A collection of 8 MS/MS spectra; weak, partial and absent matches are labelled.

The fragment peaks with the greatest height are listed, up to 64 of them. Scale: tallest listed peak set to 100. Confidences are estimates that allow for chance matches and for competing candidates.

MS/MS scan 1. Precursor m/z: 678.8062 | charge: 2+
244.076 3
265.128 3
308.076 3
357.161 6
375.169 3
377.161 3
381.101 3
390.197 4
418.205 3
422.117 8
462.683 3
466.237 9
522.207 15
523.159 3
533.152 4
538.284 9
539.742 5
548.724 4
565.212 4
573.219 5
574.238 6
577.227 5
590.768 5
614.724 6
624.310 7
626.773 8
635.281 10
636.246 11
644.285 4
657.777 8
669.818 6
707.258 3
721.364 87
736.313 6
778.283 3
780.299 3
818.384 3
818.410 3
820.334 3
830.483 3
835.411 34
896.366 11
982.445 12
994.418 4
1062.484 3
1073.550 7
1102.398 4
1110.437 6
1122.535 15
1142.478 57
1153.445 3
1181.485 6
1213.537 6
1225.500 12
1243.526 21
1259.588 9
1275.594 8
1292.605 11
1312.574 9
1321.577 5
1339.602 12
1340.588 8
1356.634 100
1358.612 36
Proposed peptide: ITC[Carbamidomethyl]M[Oxidation]NPSAYQR
Match probability: 99%
Runners-up: none found
Interpreted peaks: 466.237 y3 | 624.310 y5 | 721.364 y6 | 835.411 y7 | 418.205 y7++ | 982.445 y8 | 1142.478 y9 | 1243.526 y10 | 375.169 b3 | 522.207 b4 | 636.246 b5 | 820.334 b7 | 818.384 y7-NH3 | 1225.500 y10-H2O | 357.161 b3-H2O | 308.076 internal C[Carbamidomethyl]M[Oxidation] | 422.117 internal C[Carbamidomethyl]M[Oxidation]N

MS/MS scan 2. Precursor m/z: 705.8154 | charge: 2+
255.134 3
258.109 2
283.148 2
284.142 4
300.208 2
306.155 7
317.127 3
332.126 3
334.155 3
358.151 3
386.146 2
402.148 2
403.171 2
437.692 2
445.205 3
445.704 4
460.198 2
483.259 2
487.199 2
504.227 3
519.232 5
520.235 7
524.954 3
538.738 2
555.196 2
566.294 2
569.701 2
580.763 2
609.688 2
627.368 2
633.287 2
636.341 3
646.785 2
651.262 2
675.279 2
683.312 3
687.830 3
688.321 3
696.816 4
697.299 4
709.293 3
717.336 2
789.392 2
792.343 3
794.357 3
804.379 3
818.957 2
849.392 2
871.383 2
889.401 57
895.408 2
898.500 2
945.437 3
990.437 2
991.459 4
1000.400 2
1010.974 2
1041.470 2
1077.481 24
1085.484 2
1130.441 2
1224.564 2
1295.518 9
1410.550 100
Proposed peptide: WFSTPWSPC[Carbamidomethyl]SR
Match probability: 99%
Runners-up: none found
Interpreted peaks: 519.232 y4 | 792.343 y6 | 889.401 y7 | 445.205 y7++ | 990.437 y8 | 1077.481 y9 | 1224.564 y10 | 334.155 b2 | 871.383 y7-H2O | 403.171 b3-H2O | 504.227 b4-H2O | 306.155 a2 | 696.816 prec-H2O++ | 697.299 prec-NH3++

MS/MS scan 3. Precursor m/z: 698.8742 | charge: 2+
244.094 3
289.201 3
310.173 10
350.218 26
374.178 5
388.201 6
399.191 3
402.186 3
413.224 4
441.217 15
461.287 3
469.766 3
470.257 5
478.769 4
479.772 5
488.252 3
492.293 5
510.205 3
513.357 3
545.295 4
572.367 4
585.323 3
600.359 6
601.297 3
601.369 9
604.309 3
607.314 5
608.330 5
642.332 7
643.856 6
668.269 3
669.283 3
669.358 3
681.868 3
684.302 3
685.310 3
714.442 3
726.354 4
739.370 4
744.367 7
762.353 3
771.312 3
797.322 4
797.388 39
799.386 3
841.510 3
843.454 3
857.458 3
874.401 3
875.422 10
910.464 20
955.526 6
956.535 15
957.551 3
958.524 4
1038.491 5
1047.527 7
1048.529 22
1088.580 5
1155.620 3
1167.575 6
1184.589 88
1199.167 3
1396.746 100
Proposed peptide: LVHHILQDMYK
Match probability: 99%
Runners-up: none found
Interpreted peaks: 310.173 y2 | 441.217 y3 | 684.302 y5 | 797.388 y6 | 399.191 y6++ | 910.464 y7 | 1047.527 y8 | 1184.589 y9 | 642.332 y10++ | 350.218 b3 | 600.359 b5 | 841.510 b7 | 956.535 b8 | 478.769 b8++ | 1167.575 y9-NH3 | 469.766 b8-H2O++ | 470.257 b8-NH3++ | 572.367 a5 | 1396.746 prec | 244.094 internal QD | 492.293 internal HILQ

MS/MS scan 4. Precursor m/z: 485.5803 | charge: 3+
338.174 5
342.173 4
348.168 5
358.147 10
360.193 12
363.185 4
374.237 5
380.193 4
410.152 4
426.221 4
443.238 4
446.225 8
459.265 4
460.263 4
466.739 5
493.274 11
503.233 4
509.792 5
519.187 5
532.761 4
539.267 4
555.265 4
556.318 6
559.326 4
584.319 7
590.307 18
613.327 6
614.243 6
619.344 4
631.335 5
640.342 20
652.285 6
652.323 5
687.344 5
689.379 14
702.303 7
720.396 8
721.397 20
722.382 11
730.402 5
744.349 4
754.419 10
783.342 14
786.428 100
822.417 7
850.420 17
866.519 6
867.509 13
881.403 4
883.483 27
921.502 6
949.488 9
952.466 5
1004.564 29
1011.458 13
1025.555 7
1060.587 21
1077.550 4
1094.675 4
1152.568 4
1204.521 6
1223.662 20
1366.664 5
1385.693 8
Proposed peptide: AC[Carbamidomethyl]YGHLLHEVQK
Match probability: 98%
Runners-up: none found
Interpreted peaks: 374.237 y3 | 640.342 y5 | 866.519 y7 | 1060.587 y9 | 1223.662 y10 | 702.303 b6 | 493.274 y8-H2O++ | 1366.664 y11-NH3

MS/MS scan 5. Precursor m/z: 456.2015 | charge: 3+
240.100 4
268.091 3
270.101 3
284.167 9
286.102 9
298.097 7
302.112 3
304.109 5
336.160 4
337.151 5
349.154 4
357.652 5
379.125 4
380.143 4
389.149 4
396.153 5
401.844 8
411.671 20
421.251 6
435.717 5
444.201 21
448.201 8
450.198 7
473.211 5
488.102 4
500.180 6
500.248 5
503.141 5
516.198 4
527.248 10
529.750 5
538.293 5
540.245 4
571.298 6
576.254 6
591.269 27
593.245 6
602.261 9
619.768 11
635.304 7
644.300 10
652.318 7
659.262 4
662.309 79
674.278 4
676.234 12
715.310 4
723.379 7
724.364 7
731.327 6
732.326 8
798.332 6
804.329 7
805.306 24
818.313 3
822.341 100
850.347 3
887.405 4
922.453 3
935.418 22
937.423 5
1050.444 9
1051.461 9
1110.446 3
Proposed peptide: GASTDIC[Carbamidomethyl]AFC[Carbamidomethyl]HK
Match probability: 99%
Runners-up: none found
Interpreted peaks: 284.167 y2 | 444.201 y3 | 591.269 y4 | 662.309 y5 | 822.341 y6 | 411.671 y6++ | 935.418 y7 | 1050.444 y8 | 576.254 y9++ | 619.768 y10++ | 805.306 y6-NH3 | 527.248 b6-H2O | 450.198 prec-H2O+++ | 270.101 internal C[Carbamidomethyl]H-CO | 298.097 internal C[Carbamidomethyl]H | 389.149 internal DIC[Carbamidomethyl] | 516.198 internal AFC[Carbamidomethyl]H

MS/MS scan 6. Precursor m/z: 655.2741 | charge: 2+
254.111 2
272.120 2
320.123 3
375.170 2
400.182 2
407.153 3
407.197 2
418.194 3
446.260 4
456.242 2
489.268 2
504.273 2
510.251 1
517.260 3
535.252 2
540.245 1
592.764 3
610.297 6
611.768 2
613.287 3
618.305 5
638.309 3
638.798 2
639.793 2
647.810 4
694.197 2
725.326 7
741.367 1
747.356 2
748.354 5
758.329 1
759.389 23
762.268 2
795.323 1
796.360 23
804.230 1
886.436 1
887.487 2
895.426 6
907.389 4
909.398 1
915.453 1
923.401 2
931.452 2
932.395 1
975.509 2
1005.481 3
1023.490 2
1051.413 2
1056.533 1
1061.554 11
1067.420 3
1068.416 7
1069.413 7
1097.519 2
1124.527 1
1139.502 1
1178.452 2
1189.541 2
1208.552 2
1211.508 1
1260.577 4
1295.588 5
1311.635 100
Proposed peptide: LEC[Carbamidomethyl]C[Carbamidomethyl]ENEVEK
Match probability: 90%
Runners-up: none found
Interpreted peaks: 504.273 y4 | 747.356 y6 | 907.389 y7 | 1067.420 y8 | 1178.452 y9-H2O | 375.170 a3

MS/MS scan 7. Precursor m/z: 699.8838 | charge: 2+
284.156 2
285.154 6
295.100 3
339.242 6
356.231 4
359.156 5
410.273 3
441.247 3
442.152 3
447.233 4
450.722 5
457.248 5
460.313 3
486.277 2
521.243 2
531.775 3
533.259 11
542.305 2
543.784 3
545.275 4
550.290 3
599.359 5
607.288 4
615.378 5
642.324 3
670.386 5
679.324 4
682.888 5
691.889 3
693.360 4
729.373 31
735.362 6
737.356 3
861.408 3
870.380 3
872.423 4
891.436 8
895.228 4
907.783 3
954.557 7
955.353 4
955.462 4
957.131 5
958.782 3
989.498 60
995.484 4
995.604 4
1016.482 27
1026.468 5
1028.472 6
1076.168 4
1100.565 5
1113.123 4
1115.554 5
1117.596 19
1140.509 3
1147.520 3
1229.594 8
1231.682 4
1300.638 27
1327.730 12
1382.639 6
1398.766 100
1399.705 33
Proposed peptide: APLKPYPVSPSDK
Match probability: 90%
Runners-up: none found
Interpreted peaks: 533.259 y5 | 729.373 y7 | 989.498 y9 | 1117.596 y10 | 1327.730 y12 | 410.273 b4 | 670.386 b6 | 1100.565 y10-NH3 | 550.290 y10-H2O++ | 1398.766 prec | 339.242 internal PLK | 457.248 internal PYPV | 599.359 internal PLKPY

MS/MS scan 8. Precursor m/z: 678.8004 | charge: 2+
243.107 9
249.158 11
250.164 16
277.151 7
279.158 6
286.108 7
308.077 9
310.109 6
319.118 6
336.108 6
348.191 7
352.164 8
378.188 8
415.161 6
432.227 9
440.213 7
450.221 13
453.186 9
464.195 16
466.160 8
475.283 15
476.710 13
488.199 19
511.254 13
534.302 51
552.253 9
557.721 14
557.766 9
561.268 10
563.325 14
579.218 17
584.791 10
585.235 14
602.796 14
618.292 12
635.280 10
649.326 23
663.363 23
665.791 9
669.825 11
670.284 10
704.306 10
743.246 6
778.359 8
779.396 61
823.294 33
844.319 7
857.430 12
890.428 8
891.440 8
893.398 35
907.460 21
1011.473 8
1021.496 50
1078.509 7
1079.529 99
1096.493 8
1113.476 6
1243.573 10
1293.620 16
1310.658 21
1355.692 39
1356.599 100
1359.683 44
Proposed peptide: M[Oxidation]MGFTC[Carbamidomethyl]FYKR
Match probability: 50%
Runners-up: MM[Oxidation]GFTC[Carbamidomethyl]FYKR (confidence 10%)
Interpreted peaks, assuming the first: 1021.496 y7 | 511.254 y7++ | 1078.509 y8 | 336.108 b3 | 670.284 prec-NH3++ | 1356.599 prec

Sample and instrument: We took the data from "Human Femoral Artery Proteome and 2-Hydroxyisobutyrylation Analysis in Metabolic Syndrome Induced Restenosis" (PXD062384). The sample derives from Homo sapiens. Enzyme used for proteolysis: trypsin. The peptides were measured on timsTOF Pro. The software merged each recognised isotope cluster into one peak at charge 1.